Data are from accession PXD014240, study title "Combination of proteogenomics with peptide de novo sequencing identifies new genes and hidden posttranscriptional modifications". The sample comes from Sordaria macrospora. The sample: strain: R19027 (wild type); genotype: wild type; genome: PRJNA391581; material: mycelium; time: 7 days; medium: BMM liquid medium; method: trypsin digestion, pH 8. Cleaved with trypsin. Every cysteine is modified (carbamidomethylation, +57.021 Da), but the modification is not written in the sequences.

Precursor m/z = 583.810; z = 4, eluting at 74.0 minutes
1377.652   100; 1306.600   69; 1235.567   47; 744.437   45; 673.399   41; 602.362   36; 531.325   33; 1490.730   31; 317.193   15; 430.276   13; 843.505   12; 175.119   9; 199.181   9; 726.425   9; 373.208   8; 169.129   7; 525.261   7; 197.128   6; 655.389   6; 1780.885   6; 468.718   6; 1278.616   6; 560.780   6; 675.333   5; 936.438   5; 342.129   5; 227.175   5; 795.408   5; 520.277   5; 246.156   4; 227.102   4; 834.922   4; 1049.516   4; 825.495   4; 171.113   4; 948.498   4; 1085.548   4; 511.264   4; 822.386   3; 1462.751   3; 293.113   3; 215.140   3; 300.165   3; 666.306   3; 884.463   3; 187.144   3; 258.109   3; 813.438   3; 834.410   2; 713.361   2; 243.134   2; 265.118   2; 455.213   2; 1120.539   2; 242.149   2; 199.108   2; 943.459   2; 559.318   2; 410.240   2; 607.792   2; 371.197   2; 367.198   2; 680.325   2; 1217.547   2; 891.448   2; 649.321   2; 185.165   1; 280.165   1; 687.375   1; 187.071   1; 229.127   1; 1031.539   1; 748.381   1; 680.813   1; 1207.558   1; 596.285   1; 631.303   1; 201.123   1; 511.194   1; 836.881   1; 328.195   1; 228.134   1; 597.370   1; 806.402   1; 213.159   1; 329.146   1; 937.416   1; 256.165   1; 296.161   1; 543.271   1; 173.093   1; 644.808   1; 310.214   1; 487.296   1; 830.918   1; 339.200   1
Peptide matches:
1) ILEPVLGWTTHHSIVEFPEK - good, 90%
Mods: none; Monoisotopic mass: 2331.2263 Da; Share of listed intensity explained: 7%; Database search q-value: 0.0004; Species: Sordaria macrospora
Peak identities: 199.181 a2, 227.175 b2, 373.208 y3, 520.277 y4, 631.303 y5-H2O, 649.321 y5, 748.381 y6, 834.410 y14^2+, 948.498 y8, 1085.548 y9, 1780.885 y15
Probable co-eluting peptide: YEVHHGVNIADAAIVAAATLAAR [z=4] - 175.119 y1, 246.156 y2, 293.113 b2, 317.193 y3, 430.276 y4, 531.325 y5, 602.362 y6, 673.399 y7, 744.437 y8, 822.386 b7, 843.505 y9, 1049.516 b9, 1377.652 b13, 1490.730 b14